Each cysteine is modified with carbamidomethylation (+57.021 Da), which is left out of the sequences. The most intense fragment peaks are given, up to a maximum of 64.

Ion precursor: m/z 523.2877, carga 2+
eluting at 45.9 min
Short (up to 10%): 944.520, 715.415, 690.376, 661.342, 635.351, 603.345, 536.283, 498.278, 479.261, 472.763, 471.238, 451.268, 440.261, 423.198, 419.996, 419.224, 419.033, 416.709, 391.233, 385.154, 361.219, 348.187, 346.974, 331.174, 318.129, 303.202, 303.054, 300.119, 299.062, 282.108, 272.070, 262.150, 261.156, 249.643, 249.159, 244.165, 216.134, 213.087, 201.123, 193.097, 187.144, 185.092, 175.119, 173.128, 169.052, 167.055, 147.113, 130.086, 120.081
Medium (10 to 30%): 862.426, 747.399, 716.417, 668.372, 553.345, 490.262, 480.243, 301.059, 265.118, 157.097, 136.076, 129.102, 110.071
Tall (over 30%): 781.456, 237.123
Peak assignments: 147.113 = y1 +K, 303.202 = y3 +GV, 440.261 = y4 +H, 553.345 = y5 +I, 668.372 = y6 +D, 781.456 = y7 +L, 391.233 = y7++, 944.520 = y8 +Y, 472.763 = y8++, 265.118 = b2 +TY, 129.102 = y1-H2O, 130.086 = y1-NH3, 237.123 = a2, 157.097 = internal GV, 423.198 = internal DIHG, 479.261 = internal LDIH, 110.071 = imm(H), 136.076 = imm(Y)
Peptide: TYLDIHGVK [99%]
Chemical formula: C48H76N12O14 | Monoisotopic mass: 1044.5604 Da | Intensity explained: 53% | Cleavages seen: 7 of 8 | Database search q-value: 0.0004 | Protein: CLASP N-terminal domain (A0A0F7SGI0) | Precursor neutral mass: 1044.561 Da | Order taken from the database: G7-V8

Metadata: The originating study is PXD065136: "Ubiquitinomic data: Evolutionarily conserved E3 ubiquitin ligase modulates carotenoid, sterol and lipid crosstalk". The origin of the sample is Phaffia rhodozyma. Experimental condition: strain: CBS 6938; material: cells; time: 12 h culture; extract: K-ε-GG ubiquitin remnant peptide enrichment. The peptides result from digestion with trypsin. MS instrument: Q Exactive HF-X | fragmentation: HCD.